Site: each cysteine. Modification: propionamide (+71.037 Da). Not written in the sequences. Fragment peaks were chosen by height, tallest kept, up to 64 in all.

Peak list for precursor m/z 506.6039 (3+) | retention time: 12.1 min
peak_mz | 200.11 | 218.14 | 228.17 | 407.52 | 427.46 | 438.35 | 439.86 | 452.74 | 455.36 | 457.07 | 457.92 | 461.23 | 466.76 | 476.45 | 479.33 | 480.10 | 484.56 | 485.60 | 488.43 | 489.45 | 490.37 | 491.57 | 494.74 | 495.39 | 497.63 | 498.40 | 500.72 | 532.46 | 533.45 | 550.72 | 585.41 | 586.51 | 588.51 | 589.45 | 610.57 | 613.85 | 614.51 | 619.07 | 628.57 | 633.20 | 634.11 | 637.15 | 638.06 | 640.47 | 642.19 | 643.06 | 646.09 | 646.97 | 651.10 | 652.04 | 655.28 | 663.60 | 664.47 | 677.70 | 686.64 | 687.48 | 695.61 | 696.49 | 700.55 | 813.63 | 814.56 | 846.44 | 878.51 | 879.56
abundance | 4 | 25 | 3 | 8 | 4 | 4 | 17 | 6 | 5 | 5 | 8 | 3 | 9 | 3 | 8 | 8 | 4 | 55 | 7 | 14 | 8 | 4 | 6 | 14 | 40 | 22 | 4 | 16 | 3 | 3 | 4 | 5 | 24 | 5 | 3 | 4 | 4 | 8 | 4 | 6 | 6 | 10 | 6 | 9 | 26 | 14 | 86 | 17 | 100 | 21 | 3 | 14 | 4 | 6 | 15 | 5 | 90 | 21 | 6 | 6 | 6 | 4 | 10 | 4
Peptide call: KVNLGKPM[Oxidation]SEAEAK (high)
Modified residues: oxidation on M8 | Mass error: -1.4 ppm | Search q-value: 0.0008 | Order taken from the database: N3-L4, G5-K6, P7-A11, A13-K14
Peak annotations: 218.14 y2, 438.35 b4-NH3, 439.86 y8++, 455.36 b4, 532.46 y10++, 586.51 b11++, 640.47 b6, 646.09 y12++, 651.10 b12++, 686.64 b13++ or y13-H2O++, 695.61 y13++, 878.51 y8, 879.56 y8 iso1

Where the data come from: Conditions of this sample: run type: fraction series; organism: Methanosaeta and Candidatus Velamenicoccus archaeovorus (enrichment culture); material: cells; medium: methanogenic medium with limonene as carbon source; fraction: gel slice 10. The sample was digested using trypsin. Mass spectrometer: LTQ Orbitrap Velos. Fragmentation method: CID. The fragment scans are low resolution (about ±0.5 m/z).